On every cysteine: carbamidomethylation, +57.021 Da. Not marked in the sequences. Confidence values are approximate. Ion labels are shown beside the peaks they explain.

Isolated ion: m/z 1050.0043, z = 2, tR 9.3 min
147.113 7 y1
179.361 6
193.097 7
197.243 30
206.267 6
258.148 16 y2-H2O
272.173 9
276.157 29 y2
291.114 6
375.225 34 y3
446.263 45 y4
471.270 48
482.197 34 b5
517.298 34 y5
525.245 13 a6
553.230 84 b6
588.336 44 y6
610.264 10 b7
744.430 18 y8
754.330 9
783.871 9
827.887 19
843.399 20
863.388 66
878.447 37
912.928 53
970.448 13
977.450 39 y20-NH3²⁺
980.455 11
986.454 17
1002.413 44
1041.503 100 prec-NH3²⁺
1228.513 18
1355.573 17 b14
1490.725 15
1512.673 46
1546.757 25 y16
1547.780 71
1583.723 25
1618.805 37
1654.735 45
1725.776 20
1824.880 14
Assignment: GASEHAGGSSKEEQGVAAAVEK (90%)
Modified residues: none | Formula: C85H139N27O35 | Calculated monoisotopic mass: 2097.9927 Da | Intensity explained: 44% | Bonds covered: 10 of 21 | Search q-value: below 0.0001 | Protein: Uncharacterized protein (SMACR_00375, A0A8S8ZR88) | Position in protein: 78-99 | Taxon: Sordaria macrospora | Observed mass: 2097.994 Da

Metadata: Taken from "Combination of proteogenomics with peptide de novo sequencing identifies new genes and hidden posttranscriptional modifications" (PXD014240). The sample analysed here came from Sordaria macrospora. Experimental condition: strain: R19027 (wild type); genotype: wild type; genome: PRJNA391581; material: mycelium; time: 7 days; medium: BMM liquid medium; method: trypsin digestion, pH 8. Digest: trypsin.